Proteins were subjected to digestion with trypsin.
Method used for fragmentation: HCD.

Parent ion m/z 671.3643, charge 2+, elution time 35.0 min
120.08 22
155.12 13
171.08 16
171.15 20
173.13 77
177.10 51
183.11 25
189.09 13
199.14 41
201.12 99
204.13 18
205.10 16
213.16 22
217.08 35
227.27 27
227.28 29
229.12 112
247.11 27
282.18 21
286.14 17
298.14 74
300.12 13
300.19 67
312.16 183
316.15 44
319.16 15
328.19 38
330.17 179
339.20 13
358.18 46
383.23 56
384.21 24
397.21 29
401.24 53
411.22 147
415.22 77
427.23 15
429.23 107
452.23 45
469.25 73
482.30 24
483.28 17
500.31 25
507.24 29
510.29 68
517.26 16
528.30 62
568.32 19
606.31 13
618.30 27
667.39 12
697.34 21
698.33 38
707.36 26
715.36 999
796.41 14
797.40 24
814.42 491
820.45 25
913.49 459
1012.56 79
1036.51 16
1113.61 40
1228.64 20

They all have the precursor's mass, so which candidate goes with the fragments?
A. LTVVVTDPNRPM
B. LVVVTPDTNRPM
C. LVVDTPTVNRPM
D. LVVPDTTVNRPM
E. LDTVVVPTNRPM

E: LDTVVVPTNRPM.

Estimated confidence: very strong
Fragment matches: 171.15 is int. VV-CO, 189.09 is int. DT-CO, 199.14 is int. VV, 201.12 is a2, 217.08 is int. DT, 229.12 is b2, 247.11 is y2, 282.18 is int. TVV-H2O, 298.14 is int. DTV-H2O, 300.19 is int. TVV, 312.16 is b3-H2O, 316.15 is int. DTV, 330.17 is b3, 358.18 is y6²⁺, 401.24 is a4, 411.22 is b4-H2O, 415.22 is int. DTVV, 429.23 is b4, 469.25 is int. PTNR, 500.31 is a5, 510.29 is b5-H2O, 517.26 is y4, 528.30 is b5, 606.31 is y11-NH3²⁺, 618.30 is y5, 697.34 is y6-H2O, 698.33 is y6-NH3, 715.36 is y6, 796.41 is y7-H2O, 797.40 is y7-NH3, 814.42 is y7, 913.49 is y8, 1012.56 is y9, 1113.61 is y10, 1228.64 is y11